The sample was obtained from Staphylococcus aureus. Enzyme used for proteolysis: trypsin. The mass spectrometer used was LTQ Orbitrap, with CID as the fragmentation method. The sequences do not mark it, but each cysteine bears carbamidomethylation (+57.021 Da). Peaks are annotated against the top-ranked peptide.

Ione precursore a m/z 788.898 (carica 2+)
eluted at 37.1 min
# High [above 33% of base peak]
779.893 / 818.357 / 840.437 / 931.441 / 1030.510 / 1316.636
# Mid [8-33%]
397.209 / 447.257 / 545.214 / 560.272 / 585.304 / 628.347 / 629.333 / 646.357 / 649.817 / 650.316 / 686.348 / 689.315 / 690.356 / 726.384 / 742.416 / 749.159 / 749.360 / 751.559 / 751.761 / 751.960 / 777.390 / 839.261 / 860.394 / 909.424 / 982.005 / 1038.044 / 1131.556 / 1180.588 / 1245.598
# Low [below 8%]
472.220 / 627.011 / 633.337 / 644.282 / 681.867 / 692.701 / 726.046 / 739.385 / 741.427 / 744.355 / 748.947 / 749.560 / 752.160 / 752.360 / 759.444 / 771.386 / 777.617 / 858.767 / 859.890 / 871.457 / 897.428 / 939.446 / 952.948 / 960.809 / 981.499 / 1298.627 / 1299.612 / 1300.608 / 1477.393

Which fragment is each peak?
- 397.209: y3
- 560.272: y4
- 628.347: b6-H2O
- 629.333: b6-NH3
- 646.357: b6
- 649.817: y11-H2O++
- 650.316: y11-H2O++ isotope
- 689.315: y5
- 741.427: b7-H2O
- 742.416: b7-NH3
- 759.444: b7
- 779.893: p-H2O++
- 818.357: y6
- 871.457: b8-NH3
- 931.441: y7
- 1030.510: y8
- 1131.556: y9
- 1180.588: b10
- 1245.598: y10
- 1298.627: y11-H2O
- 1299.612: y11-NH3
- 1300.608: y11-NH3 isotope
- 1316.636: y11

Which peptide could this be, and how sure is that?
1. LFANTVIEEYSYK (confidence 99%)

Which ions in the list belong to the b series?
b6, b7 and b10.